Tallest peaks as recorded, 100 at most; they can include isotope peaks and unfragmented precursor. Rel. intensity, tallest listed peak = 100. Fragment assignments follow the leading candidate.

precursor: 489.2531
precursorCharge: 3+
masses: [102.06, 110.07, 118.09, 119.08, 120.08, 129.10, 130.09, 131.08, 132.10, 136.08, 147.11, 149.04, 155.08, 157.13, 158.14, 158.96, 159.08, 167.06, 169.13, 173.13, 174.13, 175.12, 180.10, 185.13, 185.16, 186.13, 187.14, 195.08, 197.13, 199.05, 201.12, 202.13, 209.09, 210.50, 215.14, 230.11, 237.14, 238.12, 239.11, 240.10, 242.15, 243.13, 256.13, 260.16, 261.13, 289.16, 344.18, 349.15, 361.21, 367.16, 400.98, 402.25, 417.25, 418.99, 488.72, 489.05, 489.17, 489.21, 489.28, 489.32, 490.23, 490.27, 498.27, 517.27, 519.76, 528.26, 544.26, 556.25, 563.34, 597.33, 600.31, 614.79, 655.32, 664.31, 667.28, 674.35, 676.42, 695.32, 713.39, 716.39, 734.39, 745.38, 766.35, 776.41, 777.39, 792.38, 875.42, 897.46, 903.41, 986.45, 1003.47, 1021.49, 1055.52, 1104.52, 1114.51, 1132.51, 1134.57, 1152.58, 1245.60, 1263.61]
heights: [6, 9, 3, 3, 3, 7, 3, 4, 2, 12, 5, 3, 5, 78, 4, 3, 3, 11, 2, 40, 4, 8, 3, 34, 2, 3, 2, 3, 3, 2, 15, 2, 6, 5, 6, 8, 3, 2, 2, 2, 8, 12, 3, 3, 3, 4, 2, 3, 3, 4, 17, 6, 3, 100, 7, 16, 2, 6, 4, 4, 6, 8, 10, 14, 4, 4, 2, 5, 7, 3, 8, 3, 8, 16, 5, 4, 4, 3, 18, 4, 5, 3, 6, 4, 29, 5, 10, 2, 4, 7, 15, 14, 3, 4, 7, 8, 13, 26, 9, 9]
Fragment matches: 157.13 [a2] | 185.13 [b2] | 1152.58 [y10] | 1134.57 [y10-H2O] | 243.13 [y2-NH3] | 136.08 [imm(Y)] | 498.27 [y4] | 1263.61 [y11-H2O] | 110.07 [imm(H)] | 242.15 [y2-H2O] | 655.32 [int. PGTYHV] | 102.06 [imm(E)] | 556.25 [int. PGTYH] | 734.39 [y6] | 528.26 [y9++] | 158.14 [a2 isotope] | 519.76 [y9-NH3++] | 716.39 [y6-H2O] | 260.16 [y2] | 256.13 [int. PGT] | 1055.52 [y9] | 361.21 [y3] | 597.33 [y5] | 186.13 [b2 isotope] | 238.12 [int. PGT-H2O] | 897.46 [y7] | 132.10 [y1] | 344.18 [y3-NH3]
First choice: ALEPGTYHVHTQL, probability 99%
Modifications: none
Theoretical neutral mass: 1464.7361 Da
Error: +0.9 ppm
Matched intensity: 33%
Protein match: Ammonia monooxygenase subunit B (amoB, A0A060HVN7)
Protein's organism: Nitrososphaera viennensis
Measured neutral mass: 1464.737 Da
Cleavage: one end was not made by the enzyme
Residues whose order the peaks leave open: A1-L2, G5-T6

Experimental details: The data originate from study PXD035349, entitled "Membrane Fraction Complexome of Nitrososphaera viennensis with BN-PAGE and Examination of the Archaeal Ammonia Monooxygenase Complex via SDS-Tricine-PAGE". Sample organism: Nitrososphaera viennensis EN76. Sample conditions: strain: EN76; material: membrane fraction; medium: freshwater medium with ammonium chloride and pyruvate; setting: continuous bioreactor culture; extract: n-dodecyl-beta-D-maltoside solubilised membrane proteins, gel bands. Digestion of the proteins employed trypsin. Data were collected on Q Exactive HF. Charge deconvolution was applied to those fragments whose charge was readable.